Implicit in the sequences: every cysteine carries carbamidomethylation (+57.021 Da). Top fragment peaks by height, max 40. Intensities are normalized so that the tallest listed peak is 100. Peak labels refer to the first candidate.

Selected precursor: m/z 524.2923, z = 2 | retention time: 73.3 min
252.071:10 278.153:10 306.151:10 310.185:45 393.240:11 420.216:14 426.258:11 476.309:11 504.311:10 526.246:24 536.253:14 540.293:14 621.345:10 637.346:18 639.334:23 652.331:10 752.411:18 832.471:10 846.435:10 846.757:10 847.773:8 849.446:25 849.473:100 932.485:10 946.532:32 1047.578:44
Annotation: 278.153 b3-H2O, 504.311 b5-H2O, 526.246 y4, 639.334 y5, 752.411 y6, 849.473 y7, 946.532 y8, 1047.578 parent
Leading candidate: TPPLITDYK
Conf.: 0.99
Precursor mass error: +5.0 ppm
Intensity explained: 51%
Bonds covered: 5 of 8

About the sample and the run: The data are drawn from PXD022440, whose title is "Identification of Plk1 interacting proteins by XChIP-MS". The sample comes from Xenopus laevis. Formaldehyde cross-linked nuclei, sonication, immunoprecipitation with anti-Plk1 or pre-immune serum on protein A Sepharose, short SDS-PAGE, in-gel trypsin digestion; nanoRSLC C18 75 cm, 180 min gradient, TripleTOF 4600, DDA top 20 CID. Sample conditions: material: chromatin immunoprecipitate from sperm nuclei replicated in egg extract; extract: formaldehyde cross-linked chromatin immunoprecipitation, in-gel tryptic digest. Digestion: trypsin. The spectra were recorded on TripleTOF 4600.